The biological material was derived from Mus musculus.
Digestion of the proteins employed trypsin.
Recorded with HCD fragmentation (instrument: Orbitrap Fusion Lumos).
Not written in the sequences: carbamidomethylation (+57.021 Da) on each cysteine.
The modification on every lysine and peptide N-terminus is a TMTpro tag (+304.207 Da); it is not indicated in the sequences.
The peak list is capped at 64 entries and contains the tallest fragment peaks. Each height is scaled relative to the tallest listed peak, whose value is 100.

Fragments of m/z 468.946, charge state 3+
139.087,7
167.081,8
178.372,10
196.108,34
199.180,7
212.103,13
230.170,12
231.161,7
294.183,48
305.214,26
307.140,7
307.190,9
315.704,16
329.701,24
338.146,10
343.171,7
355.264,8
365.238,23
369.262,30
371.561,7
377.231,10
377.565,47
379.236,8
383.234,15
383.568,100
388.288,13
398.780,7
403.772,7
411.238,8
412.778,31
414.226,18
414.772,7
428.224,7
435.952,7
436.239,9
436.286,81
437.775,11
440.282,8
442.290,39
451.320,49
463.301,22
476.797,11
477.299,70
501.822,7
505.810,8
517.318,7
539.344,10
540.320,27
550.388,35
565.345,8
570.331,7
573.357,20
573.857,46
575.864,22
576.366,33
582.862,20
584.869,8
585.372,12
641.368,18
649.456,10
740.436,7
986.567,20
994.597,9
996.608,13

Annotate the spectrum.
451.320 = y1 +K, 550.388 = y2 +V, 649.456 = y3 +V, 231.161 = b1^2 +R, 343.171 = b3^2 +GS[+79.9663], 428.224 = b5^2 +AV, 294.183 = b3-98^2, 329.701 = b4-98^2, 379.236 = b5-98^2, 436.286 = p-98^3, 305.214 = intact tag

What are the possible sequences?
RGS[+79.9663]AVVK
Assignment confidence: 99%
Lower-ranked matches: none found

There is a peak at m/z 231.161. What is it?
At m/z 231.161: b1^2, corresponding to the first residue (R), charge 2+.

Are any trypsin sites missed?
Total missed: 1 (after R1).

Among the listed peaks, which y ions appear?
y1, y2 and y3.

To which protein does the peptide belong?
Potassium voltage-gated channel subfamily KQT member 1 (Kcnq1, P97414), residues 25 to 31.